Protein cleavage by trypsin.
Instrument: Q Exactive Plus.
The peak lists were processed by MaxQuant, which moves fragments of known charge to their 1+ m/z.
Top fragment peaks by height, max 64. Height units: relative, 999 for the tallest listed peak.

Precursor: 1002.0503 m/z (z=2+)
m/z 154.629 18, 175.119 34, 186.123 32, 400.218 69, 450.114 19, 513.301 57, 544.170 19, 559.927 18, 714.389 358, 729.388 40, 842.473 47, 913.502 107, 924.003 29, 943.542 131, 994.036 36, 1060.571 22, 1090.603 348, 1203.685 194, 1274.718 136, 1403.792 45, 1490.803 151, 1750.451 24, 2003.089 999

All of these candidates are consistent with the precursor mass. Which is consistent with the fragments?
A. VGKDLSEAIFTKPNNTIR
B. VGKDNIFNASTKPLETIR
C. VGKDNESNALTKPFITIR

(A)

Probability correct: 99%
Peak assignments: 175.119 -> y1, 186.123 -> internal GK, 400.218 -> b4, 513.301 -> b5, 714.389 -> y6, 729.388 -> b7, 842.473 -> y7, 913.502 -> b9, 924.003 -> y16^2+, 943.542 -> y8, 1060.571 -> b10, 1090.603 -> y9, 1203.685 -> y10, 1274.718 -> y11, 1490.803 -> y13, 2003.089 -> p